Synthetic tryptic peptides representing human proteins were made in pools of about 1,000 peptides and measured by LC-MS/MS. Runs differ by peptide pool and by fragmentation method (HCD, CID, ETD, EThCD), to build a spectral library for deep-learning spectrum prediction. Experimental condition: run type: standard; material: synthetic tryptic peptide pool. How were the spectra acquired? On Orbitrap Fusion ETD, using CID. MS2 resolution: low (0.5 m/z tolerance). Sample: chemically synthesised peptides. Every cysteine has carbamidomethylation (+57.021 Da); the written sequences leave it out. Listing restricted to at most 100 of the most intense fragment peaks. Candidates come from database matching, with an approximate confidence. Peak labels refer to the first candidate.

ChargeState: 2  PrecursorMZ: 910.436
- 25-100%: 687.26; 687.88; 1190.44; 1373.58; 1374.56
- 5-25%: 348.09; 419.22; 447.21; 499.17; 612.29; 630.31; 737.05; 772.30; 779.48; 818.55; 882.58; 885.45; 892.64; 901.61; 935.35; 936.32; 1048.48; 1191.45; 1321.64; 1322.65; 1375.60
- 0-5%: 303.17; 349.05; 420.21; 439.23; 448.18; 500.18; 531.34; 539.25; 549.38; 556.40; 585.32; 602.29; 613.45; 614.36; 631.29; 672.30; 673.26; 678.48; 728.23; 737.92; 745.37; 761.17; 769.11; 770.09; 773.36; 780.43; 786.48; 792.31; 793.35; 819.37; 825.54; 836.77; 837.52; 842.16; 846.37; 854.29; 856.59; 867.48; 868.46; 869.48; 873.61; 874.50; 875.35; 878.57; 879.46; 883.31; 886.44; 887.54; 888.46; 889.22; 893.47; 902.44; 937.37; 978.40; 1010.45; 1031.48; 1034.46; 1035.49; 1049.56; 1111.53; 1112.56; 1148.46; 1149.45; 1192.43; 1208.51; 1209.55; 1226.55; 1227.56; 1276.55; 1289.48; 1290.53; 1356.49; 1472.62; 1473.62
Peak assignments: 1373.58 -> y11, 1374.56 -> y11 13C, 1190.44 -> b10-H2O, 687.26 -> y11(2+), 1191.45 -> b10-H2O 13C, 737.05 -> y12(2+), 447.21 -> b4, 348.09 -> b3, 818.55 -> y13(2+), 935.35 -> y7, 885.45 -> b8, 772.30 -> y6, 499.17 -> y4, 419.22 -> a4, 936.32 -> y7 13C, 1321.64 -> b11, 1048.48 -> b9, 612.29 -> y5, 1322.65 -> b11 13C, 1472.62 -> y12, 886.44 -> b8 13C, 773.36 -> y6 13C, 1148.46 -> y9, 868.46 -> b8-NH3, 1473.62 -> y12 13C, 1049.56 -> b9 13C, 1149.45 -> y9 13C, 448.18 -> b4 13C, 1034.46 -> y8, 500.18 -> y4 13C, 672.30 -> b6, 869.48 -> b8-NH3 13C, 1035.49 -> y8 13C
Interpretation: AIYVPQNVYCIHVDE (very high)
Calculated mass: 1818.8611 Da
Backbone bonds with an ion: 9 of 14
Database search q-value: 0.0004
Termini: one end was not made by the enzyme
Residues whose order the peaks leave open: A1-I2, P5-Q6, H12-E15